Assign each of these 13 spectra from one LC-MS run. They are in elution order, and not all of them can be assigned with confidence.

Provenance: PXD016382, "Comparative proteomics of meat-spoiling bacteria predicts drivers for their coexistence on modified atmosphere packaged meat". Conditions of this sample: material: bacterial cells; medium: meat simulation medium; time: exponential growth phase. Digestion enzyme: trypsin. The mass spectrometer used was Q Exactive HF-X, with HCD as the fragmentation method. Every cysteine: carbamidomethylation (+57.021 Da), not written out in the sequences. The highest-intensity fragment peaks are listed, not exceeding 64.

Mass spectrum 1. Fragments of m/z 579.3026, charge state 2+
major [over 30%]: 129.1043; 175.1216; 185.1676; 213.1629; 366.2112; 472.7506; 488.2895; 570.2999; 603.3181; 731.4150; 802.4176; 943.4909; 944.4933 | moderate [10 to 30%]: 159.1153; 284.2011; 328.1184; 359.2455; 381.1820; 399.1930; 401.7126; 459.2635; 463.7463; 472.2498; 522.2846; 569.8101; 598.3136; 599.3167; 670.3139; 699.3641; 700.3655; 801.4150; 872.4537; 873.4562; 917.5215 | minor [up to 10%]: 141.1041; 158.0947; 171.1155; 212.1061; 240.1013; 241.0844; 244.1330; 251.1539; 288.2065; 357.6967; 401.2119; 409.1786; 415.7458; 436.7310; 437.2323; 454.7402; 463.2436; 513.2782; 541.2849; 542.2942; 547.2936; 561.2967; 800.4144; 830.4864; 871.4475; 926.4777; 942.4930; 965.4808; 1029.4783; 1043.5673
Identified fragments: 175.12 = y1+ +R, 288.21 = y2+ +L, 359.25 = y3+ +A, 603.32 = y5+ +ED, 158.09 = y1-NH3+, 570.30 = parent-H2O++
Peptide call: KN[Ammonia-loss]ESLEDALR
Confidence: 30%

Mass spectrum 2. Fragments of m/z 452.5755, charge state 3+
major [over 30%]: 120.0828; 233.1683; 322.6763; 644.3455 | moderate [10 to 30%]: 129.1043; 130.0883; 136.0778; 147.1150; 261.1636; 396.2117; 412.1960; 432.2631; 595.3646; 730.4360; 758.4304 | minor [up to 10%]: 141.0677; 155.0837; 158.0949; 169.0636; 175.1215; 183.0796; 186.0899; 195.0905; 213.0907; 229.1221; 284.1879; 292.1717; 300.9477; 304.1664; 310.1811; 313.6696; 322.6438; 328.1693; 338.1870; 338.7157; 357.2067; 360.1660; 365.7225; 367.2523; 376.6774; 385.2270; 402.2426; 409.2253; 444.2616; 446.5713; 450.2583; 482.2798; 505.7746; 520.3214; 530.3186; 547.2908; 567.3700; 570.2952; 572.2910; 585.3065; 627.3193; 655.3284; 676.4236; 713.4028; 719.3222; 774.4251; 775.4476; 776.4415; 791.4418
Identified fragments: 175.12 = y1+ +R, 585.31 = y5+, 713.40 = y6+ +K, 357.21 = y6++, 450.26 = y8++ +SV, 328.17 = b3+ +QAQ, 158.09 = y1-NH3+, 505.77 = y9-H2O++, 570.30 = y10-NH3++, 183.08 = b2-NH3+, 446.57 = parent-H2O+++
Peptide call: QAQESVKD[Dehydrated]EAIR
Confidence: 25%
Close rivals: QAQESVKDE[Dehydrated]AIR - 10%

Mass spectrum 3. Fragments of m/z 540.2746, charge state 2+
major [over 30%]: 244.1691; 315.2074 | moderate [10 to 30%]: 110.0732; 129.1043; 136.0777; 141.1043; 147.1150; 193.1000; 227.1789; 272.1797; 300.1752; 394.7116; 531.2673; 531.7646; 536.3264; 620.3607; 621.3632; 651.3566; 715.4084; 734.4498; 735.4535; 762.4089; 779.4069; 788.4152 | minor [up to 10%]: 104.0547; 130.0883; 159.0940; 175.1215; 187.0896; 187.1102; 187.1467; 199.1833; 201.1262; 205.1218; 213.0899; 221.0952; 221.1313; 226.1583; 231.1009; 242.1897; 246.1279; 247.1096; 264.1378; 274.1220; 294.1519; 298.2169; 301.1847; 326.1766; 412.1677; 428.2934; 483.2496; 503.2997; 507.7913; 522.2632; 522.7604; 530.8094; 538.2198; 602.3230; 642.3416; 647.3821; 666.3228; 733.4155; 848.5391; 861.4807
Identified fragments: 175.12 = y1+ +R, 536.33 = y4+ +TFL, 651.36 = y5+ +N[Deamidated], 788.42 = y6+ +H, 394.71 = y6++, 274.12 = b2-H2O+, 412.17 = b3-NH3+, 264.14 = a2+, 531.27 = parent-H2O++, 531.76 = parent-NH3++, 110.07 = Imm-H, 136.08 = Imm-Y
Peptide call: QYHN[Deamidated]TFLR
Confidence: 75%

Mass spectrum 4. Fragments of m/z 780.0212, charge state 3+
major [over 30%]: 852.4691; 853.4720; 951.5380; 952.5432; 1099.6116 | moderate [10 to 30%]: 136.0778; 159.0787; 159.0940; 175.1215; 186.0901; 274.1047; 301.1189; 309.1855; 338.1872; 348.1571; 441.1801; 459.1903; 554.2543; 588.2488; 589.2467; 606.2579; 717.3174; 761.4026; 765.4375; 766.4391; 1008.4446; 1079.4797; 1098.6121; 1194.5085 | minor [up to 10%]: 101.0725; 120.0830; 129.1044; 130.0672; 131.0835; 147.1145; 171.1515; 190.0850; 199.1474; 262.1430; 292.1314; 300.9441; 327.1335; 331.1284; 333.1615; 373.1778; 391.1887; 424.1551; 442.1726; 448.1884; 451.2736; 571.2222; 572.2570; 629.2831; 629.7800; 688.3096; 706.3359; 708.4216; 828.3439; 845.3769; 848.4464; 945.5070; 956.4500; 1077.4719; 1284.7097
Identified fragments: 147.11 = y1+ +K, 262.14 = y2+ +D, 391.19 = y3+ +E, 554.25 = y4+ +Y, 717.32 = y5+ +Y, 845.38 = y6+ +Q, 1008.44 = y7+ +Y, 1079.48 = y8+ +A, 1194.51 = y9+ +D, 327.13 = b3+ +NPD, 956.45 = b9+, 629.28 = b11++ +WD, 129.10 = y1-H2O+, 373.18 = y3-H2O+, 828.34 = y6-NH3+, 589.25 = y9-NH3++, 274.10 = internal EGS, 101.07 = Imm-Q, 136.08 = Imm-Y, 159.09 = Imm-W, 629.78 = b11++ 13C
Peptide call: NPDKEGSIDWDAYQYYEDK via the M+2 peak
Confidence: 99%
Formula: C104H142N24O38

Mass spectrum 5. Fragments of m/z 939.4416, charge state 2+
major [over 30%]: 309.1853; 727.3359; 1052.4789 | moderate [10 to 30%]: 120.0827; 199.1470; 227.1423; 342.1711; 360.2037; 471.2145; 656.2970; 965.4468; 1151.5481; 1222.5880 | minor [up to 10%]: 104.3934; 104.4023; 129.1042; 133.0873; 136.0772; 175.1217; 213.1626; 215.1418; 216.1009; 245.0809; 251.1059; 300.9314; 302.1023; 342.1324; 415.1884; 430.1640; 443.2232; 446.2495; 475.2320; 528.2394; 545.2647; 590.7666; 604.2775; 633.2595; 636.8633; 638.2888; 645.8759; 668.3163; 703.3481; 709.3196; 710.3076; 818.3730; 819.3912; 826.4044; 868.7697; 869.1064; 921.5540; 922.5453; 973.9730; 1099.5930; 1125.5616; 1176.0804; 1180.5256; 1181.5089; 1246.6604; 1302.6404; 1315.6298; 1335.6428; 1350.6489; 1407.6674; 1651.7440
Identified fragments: 175.12 = y1+ +R, 360.20 = y3+ +GQ, 475.23 = y4+ +D, 604.28 = y5+ +E, 703.35 = y6+ +V, 818.37 = y7+ +D, 965.45 = y8+ +F, 1052.48 = y9+ +S, 1151.55 = y10+ +V, 1222.59 = y11+ +A, 1350.65 = y12+ +Q, 1407.67 = y13+ +G, 1651.74 = y15+ +DE, 227.14 = b2+ +[Delta:H(2)C(2)]-SL, 342.17 = b3+ +D, 471.21 = b4+ +E, 528.24 = b5+ +G, 656.30 = b6+ +Q, 727.34 = b7+ +A, 826.40 = b8+ +V, 638.29 = b6-H2O+, 709.32 = b7-H2O+, 710.31 = b7-NH3+, 199.15 = a2+, 443.22 = a4+, 245.08 = internal DE, 302.10 = internal DEG, 415.19 = internal LDEG, 430.16 = internal DEGQ, 120.08 = Imm-F
Peptide call: [Delta:H(2)C(2)]-SLDEGQAVSFDVEDGQR
Confidence: 85%

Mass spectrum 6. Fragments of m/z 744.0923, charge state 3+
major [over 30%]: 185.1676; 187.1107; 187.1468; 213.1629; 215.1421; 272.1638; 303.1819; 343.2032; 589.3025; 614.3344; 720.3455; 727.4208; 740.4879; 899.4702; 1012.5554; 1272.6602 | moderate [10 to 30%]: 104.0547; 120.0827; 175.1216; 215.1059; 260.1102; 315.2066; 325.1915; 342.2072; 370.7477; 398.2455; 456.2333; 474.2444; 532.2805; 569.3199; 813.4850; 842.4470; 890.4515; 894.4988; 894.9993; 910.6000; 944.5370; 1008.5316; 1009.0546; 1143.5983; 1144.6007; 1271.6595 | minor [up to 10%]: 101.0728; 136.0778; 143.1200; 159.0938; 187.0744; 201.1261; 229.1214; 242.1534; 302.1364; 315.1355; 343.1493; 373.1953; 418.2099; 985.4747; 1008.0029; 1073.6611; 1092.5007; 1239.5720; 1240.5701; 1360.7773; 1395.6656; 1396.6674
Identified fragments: 175.12 = y1+ +R, 740.49 = y6+, 370.75 = y6++, 910.60 = y8+ +GI, 1073.66 = y9+ +Y, 1360.78 = y12+ +SAE, 894.50 = y16++, 213.16 = b2+ +LV, 342.21 = b3+ +E, 185.17 = a2+, 101.07 = Imm-Q, 136.08 = Imm-Y, 895.00 = y16++ 13C
Peptide call: LVEVGEQISAEYGIPIINKR via the M+2 peak
Confidence: 70%
Close rivals: LVEVGEQ[Deamidated]ISAEYGIPIINKR via the M+1 peak - 20%

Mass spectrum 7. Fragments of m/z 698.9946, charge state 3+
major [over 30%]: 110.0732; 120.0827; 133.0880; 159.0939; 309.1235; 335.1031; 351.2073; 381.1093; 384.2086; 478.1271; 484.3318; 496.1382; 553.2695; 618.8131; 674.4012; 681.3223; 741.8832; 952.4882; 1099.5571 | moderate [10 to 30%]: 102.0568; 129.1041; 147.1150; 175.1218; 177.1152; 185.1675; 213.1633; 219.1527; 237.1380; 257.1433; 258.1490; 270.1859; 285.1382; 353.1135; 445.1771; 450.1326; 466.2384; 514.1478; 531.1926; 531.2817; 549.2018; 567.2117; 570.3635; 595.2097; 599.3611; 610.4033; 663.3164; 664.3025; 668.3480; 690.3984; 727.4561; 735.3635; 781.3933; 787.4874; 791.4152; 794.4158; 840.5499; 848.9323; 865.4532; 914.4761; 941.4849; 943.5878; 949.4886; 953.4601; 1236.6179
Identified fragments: 147.12 = y1+ +K, 351.21 = y3+ +GF, 466.24 = y4+ +D, 553.27 = y5+ +S, 794.42 = y7+ +IQ, 865.45 = y8+ +A, 952.49 = y9+ +S, 1099.56 = y10+ +F, 1236.62 = y11+ +H, 618.81 = y11++, 668.35 = y12++ +V, 741.88 = y13++ +F, 791.42 = y14++ +V, 848.93 = y15++ +D, 514.15 = b5+, 129.10 = y1-H2O+, 663.32 = y6-H2O+, 664.30 = y6-NH3+, 381.11 = b4-H2O+, 496.14 = b5-H2O+, 595.21 = b6-H2O+, 102.06 = a1+, 237.14 = internal VH, 257.14 = internal HF-CO, 285.14 = internal HF, 384.21 = internal FVH, 531.28 = internal FVHF, 110.07 = Imm-H, 120.08 = Imm-F
Peptide call: EDGD[Dehydrated]DVFVHFSAIQSDGFK
Confidence: 40%
Close rivals: ED[Dehydrated]GDDVFVHFSAIQSDGFK - 35%; E[Dehydrated]DGDDVFVHFSAIQSDGFK - 15%

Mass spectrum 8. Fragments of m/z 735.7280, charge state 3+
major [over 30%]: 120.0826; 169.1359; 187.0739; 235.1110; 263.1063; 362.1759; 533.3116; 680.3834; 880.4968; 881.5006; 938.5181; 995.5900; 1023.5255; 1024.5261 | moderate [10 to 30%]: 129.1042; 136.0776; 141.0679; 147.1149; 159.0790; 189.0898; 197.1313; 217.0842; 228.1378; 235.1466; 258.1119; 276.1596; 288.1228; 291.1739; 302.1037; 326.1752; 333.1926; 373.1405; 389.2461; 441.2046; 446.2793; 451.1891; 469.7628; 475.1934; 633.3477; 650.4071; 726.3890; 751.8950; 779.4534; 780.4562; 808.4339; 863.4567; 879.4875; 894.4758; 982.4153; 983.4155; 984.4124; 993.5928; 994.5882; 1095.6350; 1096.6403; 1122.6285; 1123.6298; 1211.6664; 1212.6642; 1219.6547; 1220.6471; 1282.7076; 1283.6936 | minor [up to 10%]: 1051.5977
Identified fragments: 938.52 = y8+, 469.76 = y8++, 1051.60 = y9+ +I, 263.11 = b2+ +DF, 362.18 = b3+ +V, 863.46 = y15-NH3++, 235.11 = a2+, 451.19 = internal SEYA, 120.08 = Imm-F, 136.08 = Imm-Y
Peptide call: DFVVQLSEYAIPIHSEISR via the M+2 peak
Confidence: 70%
Close rivals: DFVVQ[Deamidated]LSEYAIPIHSEISR via the M+1 peak - 5%

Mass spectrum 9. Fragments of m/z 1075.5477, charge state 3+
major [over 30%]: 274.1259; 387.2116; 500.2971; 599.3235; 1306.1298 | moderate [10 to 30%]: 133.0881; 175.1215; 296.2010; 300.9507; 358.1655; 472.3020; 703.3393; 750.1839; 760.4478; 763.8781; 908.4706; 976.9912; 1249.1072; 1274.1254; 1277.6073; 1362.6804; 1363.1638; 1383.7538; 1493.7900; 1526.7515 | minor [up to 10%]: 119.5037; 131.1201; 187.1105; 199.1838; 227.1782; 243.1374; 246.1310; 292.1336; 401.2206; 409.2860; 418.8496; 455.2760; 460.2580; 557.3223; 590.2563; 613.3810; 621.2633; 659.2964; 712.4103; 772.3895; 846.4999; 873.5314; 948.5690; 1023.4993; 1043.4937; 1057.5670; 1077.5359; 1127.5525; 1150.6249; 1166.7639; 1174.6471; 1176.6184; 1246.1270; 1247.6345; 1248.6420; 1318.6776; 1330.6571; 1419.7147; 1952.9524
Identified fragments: 175.12 = y1+ +R, 460.26 = y4+ +GID, 908.47 = y7+ +YWV, 1023.50 = y8+ +D, 1526.75 = y12+, 763.88 = y12++, 1952.95 = y16+, 976.99 = y16++, 1249.11 = y21++, 1277.61 = y22++ +G, 1306.13 = y23++ +G, 1362.68 = y24++ +L, 274.13 = b2+ +IC, 387.21 = b3+ +L, 500.30 = b4+ +L, 613.38 = b5+ +L, 1274.13 = y23-CH4SO++, 246.13 = a2+, 472.30 = a4+, 199.18 = internal LL-CO, 227.18 = internal LL
Peptide call: ICLLLGGPM[Oxidation]SNVPDLTPYKDDYWVGIDR via the M+1 peak
Confidence: 85%
Formula: C145H223N35O44S2

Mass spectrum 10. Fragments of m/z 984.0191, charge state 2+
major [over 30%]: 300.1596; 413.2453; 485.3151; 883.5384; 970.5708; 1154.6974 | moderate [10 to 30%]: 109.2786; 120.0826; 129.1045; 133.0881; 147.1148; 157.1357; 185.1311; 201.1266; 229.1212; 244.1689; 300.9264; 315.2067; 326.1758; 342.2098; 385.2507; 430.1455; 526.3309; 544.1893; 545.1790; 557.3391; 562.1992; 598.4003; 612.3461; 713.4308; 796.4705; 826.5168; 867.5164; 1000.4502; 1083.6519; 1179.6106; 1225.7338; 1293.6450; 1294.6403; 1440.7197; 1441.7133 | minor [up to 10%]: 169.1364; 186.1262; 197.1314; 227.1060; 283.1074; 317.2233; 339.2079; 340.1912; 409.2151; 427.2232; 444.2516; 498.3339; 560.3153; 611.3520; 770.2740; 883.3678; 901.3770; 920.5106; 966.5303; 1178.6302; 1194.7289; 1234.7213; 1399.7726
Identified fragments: 147.11 = y1+ +K, 244.17 = y2+ +P, 315.21 = y3+ +A, 444.25 = y4+ +E, 557.34 = y5+ +L, 1179.61 = y11+, 1294.64 = y12+ +D, 1441.71 = y13+ +F, 185.13 = b2+ +AI, 300.16 = b3+ +D, 413.25 = b4+ +L, 526.33 = b5+ +L, 129.10 = y1-H2O+, 427.22 = y4-NH3+, 157.14 = a2+, 385.25 = a4+, 498.33 = a5+, 342.21 = internal IDL, 120.08 = Imm-F
Peptide call: AIDLLFDGSN[Deamidated]YTVLEAPK
Confidence: 90%
Formula: C90H139N19O30

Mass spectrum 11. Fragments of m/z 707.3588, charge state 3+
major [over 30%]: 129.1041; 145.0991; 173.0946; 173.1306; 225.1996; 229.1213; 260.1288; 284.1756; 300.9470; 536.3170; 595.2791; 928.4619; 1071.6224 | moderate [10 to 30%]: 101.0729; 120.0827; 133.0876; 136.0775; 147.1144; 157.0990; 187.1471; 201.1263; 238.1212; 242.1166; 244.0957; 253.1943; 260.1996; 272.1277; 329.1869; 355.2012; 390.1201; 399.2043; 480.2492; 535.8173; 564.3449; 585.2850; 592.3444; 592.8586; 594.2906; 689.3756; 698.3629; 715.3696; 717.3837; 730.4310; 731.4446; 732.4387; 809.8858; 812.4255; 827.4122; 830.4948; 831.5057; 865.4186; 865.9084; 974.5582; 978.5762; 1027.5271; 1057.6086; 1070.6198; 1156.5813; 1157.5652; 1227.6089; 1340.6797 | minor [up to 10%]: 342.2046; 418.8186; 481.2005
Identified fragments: 147.11 = y1+ +K, 284.18 = y2+ +H, 399.20 = y3+ +D, 585.29 = y4+ +W, 698.36 = y5+ +L, 827.41 = y6+ +E, 928.46 = y7+ +T, 1027.53 = y8+ +V, 1156.58 = y9+ +E, 1227.61 = y10+ +A, 1340.68 = y11+ +L, 809.89 = y13++ +MM[Oxidation], 173.09 = b2+ +TA, 260.13 = b3+ +S, 129.10 = y1-H2O+, 865.42 = y14-NH3++, 242.12 = b3-H2O+, 355.20 = b4-H2O+, 145.10 = a2+, 329.19 = internal SLQ, 101.07 = Imm-Q
Peptide call: TASLQMM[Oxidation]LAEVTELWDHK via the M+1 peak
Confidence: 60%
Close rivals: TASLQM[Oxidation]MLAEVTELWDHK via the M+1 peak - 40%

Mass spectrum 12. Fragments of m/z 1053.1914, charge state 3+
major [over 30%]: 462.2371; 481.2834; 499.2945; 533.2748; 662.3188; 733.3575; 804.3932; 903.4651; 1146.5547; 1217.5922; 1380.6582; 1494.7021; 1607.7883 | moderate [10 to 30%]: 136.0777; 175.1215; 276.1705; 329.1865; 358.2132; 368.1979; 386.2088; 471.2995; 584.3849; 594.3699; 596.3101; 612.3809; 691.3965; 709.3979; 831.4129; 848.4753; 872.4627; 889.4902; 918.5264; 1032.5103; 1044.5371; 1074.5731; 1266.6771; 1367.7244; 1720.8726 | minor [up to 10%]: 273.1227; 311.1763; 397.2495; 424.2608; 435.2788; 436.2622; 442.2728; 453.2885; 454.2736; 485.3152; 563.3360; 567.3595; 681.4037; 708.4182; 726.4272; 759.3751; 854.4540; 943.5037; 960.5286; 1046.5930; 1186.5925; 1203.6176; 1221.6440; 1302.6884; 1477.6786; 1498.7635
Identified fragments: 386.21 = b5+, 499.29 = b6+ +L, 612.38 = b7+ +L, 726.43 = b8+ +N, 889.49 = b9+ +Y, 960.53 = b10+ +A, 1074.57 = b11+ +N, 1203.62 = b12+ +E, 1302.69 = b13+ +V, 1044.54 = b21++, 368.20 = b5-H2O+, 481.28 = b6-H2O+, 594.37 = b7-H2O+, 708.42 = b8-H2O+, 709.40 = b8-NH3+, 872.46 = b9-NH3+, 943.50 = b10-NH3+, 1186.59 = b12-NH3+, 358.21 = a5+, 471.30 = a6+, 584.38 = a7+, 329.19 = internal IGSA, 136.08 = Imm-Y
Peptide call: GIGSALLNYANEVAAEAGETRIGLNCDQHN
Confidence: 90%
Formula: C131H209N41O48S
Peptide ends: one end was not made by the enzyme

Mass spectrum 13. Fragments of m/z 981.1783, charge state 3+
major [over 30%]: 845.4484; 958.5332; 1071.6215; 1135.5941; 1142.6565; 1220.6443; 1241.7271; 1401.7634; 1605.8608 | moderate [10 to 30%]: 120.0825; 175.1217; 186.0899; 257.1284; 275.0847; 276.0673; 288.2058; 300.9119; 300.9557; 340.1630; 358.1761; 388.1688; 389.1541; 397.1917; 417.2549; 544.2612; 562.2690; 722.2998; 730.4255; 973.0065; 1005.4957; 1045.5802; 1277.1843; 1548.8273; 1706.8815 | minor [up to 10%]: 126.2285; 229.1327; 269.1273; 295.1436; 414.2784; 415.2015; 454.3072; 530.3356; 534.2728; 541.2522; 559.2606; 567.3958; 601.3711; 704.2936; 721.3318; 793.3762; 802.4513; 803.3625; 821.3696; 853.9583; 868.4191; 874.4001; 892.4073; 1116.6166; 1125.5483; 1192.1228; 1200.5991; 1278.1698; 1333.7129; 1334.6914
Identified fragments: 175.12 = y1+ +R, 1200.60 = y10+, 1135.59 = y20++, 1192.12 = y21++ +L, 1220.64 = y22++ +G, 1277.18 = y23++ +L, 1333.71 = y24++ +L, 276.07 = b2+ +CN[Deamidated], 389.15 = b3+ +L, 559.26 = b5+ +LG, 541.25 = b5-H2O+
Peptide call: CN[Deamidated]LLGLPVITATQMLDSMQNNPRPTR
Confidence: 85%
Formula: C123H209N37O40S3